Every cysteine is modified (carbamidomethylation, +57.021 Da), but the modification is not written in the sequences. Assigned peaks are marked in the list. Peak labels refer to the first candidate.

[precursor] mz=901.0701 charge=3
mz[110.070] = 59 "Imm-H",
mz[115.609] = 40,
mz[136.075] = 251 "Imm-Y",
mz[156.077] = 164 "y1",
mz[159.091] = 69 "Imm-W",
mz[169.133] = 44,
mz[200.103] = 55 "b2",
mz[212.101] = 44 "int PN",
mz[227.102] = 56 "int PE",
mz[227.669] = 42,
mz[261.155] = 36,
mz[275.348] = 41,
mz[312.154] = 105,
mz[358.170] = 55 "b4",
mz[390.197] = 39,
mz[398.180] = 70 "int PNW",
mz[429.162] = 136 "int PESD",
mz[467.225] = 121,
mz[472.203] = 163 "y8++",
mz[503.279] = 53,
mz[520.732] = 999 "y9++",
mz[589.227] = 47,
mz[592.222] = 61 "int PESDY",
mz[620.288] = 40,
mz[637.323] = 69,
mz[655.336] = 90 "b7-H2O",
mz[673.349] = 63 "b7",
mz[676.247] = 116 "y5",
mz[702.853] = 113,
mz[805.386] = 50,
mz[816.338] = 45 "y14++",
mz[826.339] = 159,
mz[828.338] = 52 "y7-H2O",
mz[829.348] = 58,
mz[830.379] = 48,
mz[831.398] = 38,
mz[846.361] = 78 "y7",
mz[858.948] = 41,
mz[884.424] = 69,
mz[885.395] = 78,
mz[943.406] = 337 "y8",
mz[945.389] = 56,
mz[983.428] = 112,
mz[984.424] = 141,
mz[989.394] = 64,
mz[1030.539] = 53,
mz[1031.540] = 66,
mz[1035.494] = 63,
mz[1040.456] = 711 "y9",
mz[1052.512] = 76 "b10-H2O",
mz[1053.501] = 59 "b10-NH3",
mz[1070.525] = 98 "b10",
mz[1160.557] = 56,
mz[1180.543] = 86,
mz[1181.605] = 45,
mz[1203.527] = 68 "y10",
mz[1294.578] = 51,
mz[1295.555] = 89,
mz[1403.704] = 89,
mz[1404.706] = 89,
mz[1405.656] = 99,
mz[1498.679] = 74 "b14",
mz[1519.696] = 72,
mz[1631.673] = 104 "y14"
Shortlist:
1. AQGTLTTPNWPESDYPPGISCSWH: fairly high, 90%
Chemical formula: C120H169N31O39S; Error: -1.1 ppm; Backbone bonds with an ion: 10 of 23; Protein match: Procollagen C-endopeptidase enhancer 1 (PCOLCE, Q15113); Peptide ends: one end was not made by the enzyme; Order taken from the database: A1-Q2, G3-T4, L5-T7, P8-W10, P11-D14, G18-I19, S20-W23

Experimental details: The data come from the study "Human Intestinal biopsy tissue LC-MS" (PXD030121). Sample source (organism): Homo sapiens. Sample conditions: material: colon biopsy tissue; clinical group: severe ulcerative colitis; treatment: none (no infliximab history). Protein cleavage by trypsin. Acquisition details: instrument Orbitrap Exploris 480, fragmentation HCD.